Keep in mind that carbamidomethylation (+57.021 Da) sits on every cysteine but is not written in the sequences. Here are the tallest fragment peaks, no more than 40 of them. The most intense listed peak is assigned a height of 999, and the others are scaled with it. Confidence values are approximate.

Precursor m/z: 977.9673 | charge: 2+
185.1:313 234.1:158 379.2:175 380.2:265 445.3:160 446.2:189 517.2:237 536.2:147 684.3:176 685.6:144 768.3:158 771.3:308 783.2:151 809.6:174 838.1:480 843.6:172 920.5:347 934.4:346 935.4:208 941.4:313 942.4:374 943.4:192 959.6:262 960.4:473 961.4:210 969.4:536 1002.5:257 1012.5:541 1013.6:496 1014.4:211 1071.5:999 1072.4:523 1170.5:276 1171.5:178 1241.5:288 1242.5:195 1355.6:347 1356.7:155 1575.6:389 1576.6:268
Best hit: DK[+8.0142]QGYNAVHYSAAYGHR[+10.0083]
Confidence in the match: 99%
Elemental formula: C73[13C]12H121N21[15N]6O26 | Calculated mass: 1953.9201 Da | Precursor error: -0.0 ppm | Matched intensity: 52% | Protein: Serine/threonine-protein phosphatase 6 regulatory ankyrin repeat subunit A (ANKRD28, O15084) | Protein positions: 502-518 | Species: Homo sapiens | Measured neutral mass: 1953.920 Da
Labelled peaks:
1071.5: y9+
1072.4: y9+ isotope
1575.6: y14+
1355.6: y12+
920.5: y16++
934.4: y8+
185.1: y1+
771.3: y7+
1241.5: y11+
1170.5: y10+
380.2: b3+
935.4: y8+ isotope
1242.5: y11+ isotope
1171.5: y10+ isotope
684.3: y6+
379.2: y3+
843.6: y15-H2O++
234.1: b2-H2O+
768.3: b7-NH3+
1356.7: y12+ isotope
536.2: y9++

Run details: The biological source of the sample is Homo sapiens. Acquisition was done on Orbitrap Fusion. The fragment scans are low resolution (about ±0.5 m/z).